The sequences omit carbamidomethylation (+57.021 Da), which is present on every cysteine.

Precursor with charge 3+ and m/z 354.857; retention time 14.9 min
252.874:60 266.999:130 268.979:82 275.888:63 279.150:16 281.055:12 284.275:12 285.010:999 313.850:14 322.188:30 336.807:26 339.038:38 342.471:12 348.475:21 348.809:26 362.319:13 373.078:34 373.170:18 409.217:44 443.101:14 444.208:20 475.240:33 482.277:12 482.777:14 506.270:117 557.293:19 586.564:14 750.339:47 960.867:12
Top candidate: LAKEDPSFR (secure)
Calculated monoisotopic mass: 1061.5506 Da; Share of listed intensity explained: 16%; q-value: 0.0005; From protein: Elongation factor G (fusA, P0A6N0); Protein positions: 438-446; Order taken from the database: A2-K3, E4-D5, F8-R9
Fragment assignments:
b5(2+) 279.150
y2 322.188
y3 409.217
y8(2+) 475.240
y4 506.270
b5 557.293
y6 750.339

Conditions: This sample is of Escherichia coli origin. Sample details: extract: anti-FLAG magnetic bead pull-down. Cleavage enzyme: trypsin. The measurements were made on Orbitrap Exploris 480.